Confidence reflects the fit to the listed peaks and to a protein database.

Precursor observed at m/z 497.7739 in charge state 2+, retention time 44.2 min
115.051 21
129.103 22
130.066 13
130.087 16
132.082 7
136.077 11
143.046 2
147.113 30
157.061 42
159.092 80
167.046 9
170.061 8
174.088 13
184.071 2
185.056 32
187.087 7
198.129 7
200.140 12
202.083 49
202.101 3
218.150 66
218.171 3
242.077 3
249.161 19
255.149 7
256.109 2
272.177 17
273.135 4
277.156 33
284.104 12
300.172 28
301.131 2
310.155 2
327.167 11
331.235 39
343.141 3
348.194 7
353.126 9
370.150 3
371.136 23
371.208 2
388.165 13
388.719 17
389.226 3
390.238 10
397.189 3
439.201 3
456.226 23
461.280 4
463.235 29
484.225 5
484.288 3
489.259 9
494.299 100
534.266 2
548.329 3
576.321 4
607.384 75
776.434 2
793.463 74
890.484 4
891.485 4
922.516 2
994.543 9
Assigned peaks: y1 +K (147.11), y2 +A (218.15), y3 +L (331.24), y4 +Y (494.30), y5 +L (607.38), y6 +W (793.46), b2 +SN (202.08), b3 +W (388.17), y1-H2O (129.10), y1-NH3 (130.09), y2-H2O (200.14), y6-NH3 (776.43), y6-NH3++ (388.72), y7-NH3 (890.48), b2-H2O (184.07), b2-NH3 (185.06), b3-H2O (370.15), b3-NH3 (371.14), b4-NH3 (484.23), a2 (174.09), precursor-NH3++ (489.26), precursor (994.54), int. LY-CO (249.16), int. WL-CO (272.18), int. NW-CO (273.14), int. LY (277.16), int. WL (300.17), int. NW (301.13), int. YLA (348.19), int. LYL (390.24), int. LYLA (461.28), int. WLY (463.24), int. WLYL (576.32), imm(Y) (136.08), imm(W) (159.09), y7-NH3 isotope (891.49)
Putative peptide: SNWLYLAK
How sure: high, 99%
PTMs: none
Molecular formula: C48H71N11O12
Explained intensity: 80%
Protein: Protein Wnt-4 (WNT4, P56705)
Protein's organism: Homo sapiens
Measured neutral mass: 993.533 Da
Residues the ladder does not order: S1-N2

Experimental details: Organism: Homo sapiens. Peptides were fragmented with HCD.